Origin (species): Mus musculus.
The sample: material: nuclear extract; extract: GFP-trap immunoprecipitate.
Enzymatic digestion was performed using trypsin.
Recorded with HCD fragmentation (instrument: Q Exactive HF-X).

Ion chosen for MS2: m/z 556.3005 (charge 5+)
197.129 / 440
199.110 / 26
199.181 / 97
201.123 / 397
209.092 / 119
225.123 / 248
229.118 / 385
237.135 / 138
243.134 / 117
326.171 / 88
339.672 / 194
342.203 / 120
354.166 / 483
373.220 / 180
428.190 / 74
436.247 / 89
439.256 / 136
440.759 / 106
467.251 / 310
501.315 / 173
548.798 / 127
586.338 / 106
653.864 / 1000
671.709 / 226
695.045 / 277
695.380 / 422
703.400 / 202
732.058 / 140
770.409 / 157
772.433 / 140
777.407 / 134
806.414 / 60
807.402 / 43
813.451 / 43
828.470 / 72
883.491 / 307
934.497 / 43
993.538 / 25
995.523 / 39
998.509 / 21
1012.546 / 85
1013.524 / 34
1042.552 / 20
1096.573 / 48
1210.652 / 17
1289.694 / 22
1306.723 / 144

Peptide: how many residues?
A total of 24 residues.

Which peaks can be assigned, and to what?
m/z 197.129: a(2)
m/z 199.110: int PT
m/z 201.123: int VE-CO
m/z 225.123: b(2)
m/z 229.118: int VE
m/z 237.135: int HV
m/z 243.134: int LE
m/z 326.171: a(3)
m/z 342.203: int ELV
m/z 354.166: b(3)
m/z 373.220: y(3)
m/z 428.190: int PSGW
m/z 436.247: y(11)(3+)
m/z 439.256: a(4)
m/z 440.759: y(7)(2+)
m/z 467.251: b(4)
m/z 501.315: y(4)
m/z 548.798: y(9)(2+)
m/z 653.864: y(11)(2+)
m/z 695.045: y(18)(3+)
m/z 695.380: y(18)(3+) iso1
m/z 703.400: y(12)(2+)
m/z 828.470: y(14)(2+)
m/z 993.538: y(17)(2+)
m/z 1289.694: y(11)-NH3
m/z 1306.723: y(11)

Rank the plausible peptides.
[Gln->pyro-Glu]-QLELVEPSGWIHVPLTDNHKKPTR, 0.99